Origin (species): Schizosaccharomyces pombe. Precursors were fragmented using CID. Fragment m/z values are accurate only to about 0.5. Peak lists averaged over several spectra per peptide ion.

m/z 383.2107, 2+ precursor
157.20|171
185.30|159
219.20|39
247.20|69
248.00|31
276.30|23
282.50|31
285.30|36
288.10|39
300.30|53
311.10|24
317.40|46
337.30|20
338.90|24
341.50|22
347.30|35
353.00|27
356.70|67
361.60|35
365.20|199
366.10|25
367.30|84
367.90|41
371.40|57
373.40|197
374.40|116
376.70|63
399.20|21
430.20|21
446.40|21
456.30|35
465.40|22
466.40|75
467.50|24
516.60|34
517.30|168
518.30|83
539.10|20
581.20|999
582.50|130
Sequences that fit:
#1 ALDVGYK [near certain]
Chemical formula: C35H56N8O11 | Calculated mass: 764.4069 Da | Intensity explained: 47% | Organism: Schizosaccharomyces pombe | Stretches of unproven order: A1-L2, Y6-K7
Ions assigned: y(5) 581.20, a(2) 157.20, b(2) 185.30, y(3) 367.30, y(4) 466.40, b(3) 300.30, b(5) 456.30, y(4) iso1 467.50